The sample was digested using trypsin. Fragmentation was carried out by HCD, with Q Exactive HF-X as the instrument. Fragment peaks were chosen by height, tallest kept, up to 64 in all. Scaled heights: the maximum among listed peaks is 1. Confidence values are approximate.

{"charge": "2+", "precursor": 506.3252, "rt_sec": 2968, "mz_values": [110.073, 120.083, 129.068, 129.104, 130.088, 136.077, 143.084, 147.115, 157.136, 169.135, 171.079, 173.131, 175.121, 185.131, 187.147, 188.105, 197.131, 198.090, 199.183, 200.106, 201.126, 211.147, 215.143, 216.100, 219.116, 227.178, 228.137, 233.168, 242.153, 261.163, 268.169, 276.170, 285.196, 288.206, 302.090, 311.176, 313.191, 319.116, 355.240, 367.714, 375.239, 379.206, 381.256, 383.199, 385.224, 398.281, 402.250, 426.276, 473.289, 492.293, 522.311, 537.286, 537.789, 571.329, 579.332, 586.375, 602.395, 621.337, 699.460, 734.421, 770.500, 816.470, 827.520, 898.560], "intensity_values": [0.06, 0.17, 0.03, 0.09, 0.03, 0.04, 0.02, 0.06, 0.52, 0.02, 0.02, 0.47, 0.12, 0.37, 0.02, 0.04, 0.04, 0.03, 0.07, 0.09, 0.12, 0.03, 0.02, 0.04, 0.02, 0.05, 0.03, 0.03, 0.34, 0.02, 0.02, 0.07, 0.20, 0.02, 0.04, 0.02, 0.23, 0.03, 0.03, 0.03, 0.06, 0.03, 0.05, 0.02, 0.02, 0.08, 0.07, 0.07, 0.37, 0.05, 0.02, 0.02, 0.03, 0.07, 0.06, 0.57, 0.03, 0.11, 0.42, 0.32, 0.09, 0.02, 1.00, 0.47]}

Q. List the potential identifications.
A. IAGALLANIR - 99%

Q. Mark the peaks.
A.
175.121 y1+
288.206 y2+
402.250 y3+
473.289 y4+
586.375 y5+
699.460 y6+
770.500 y7+
827.520 y8+
898.560 y9+
185.131 b2+
242.153 b3+
313.191 b4+
426.276 b5+
385.224 y3-NH3+
157.136 a2+
285.196 a4+
398.281 a5+
129.068 internal AG
199.183 internal LL-CO
200.106 internal AGA
227.178 internal LL
228.137 internal NI
355.240 internal GALL

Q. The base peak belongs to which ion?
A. The peak at m/z 827.520 comes from y8+, that is, the last 8 residues (GALLANIR), charge 1+.

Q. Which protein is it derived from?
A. Penicillin-binding protein (KIJ12_08265, A0A9Q3SZB8, Leuconostoc gasicomitatum), residues 143 to 152; it is shared, with other genes numbering 1.

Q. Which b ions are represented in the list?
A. b2, b3, b4 and b5.